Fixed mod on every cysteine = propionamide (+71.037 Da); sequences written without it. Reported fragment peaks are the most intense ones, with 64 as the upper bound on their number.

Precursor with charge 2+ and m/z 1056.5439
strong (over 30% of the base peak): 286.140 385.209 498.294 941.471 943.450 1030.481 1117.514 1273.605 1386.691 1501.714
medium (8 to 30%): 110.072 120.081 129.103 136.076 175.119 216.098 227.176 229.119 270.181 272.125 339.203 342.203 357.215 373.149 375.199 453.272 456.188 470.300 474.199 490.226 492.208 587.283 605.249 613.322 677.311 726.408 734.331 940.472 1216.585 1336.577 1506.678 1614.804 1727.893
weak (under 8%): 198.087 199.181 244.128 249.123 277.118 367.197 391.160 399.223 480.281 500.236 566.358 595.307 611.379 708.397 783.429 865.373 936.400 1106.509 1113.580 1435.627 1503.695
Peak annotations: 175.119 is y1; 199.181 is int LL-CO; 227.176 is int LL; 229.119 is b2; 244.128 is int GVS; 270.181 is int GVL; 272.125 is int DGV; 286.140 is b3; 339.203 is int PQL; 342.203 is int LLD; 357.215 is a4; 367.197 is b4-H2O; 375.199 is y3; 385.209 is b4; 399.223 is int LDLG; 470.300 is a5; 480.281 is b5-H2O; 490.226 is y4; 498.294 is b5; 605.249 is y5; 611.379 is b6; 708.397 is b7-H2O; 726.408 is b7; 943.450 is y8; 1030.481 is y9; 1117.514 is y10; 1216.585 is y11; 1273.605 is y12; 1386.691 is y13; 1501.714 is y14; 1614.804 is y15; 1727.893 is y16
First choice: IDGVLLDLGVSSPQLDDAER (near certain)
Calculated monoisotopic mass: 2111.0746 Da | Error: -0.7 ppm | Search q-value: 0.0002 | Precursor neutral mass: 2111.073 Da

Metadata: Cleavage enzyme: trypsin. The instrument in this experiment was Q Exactive.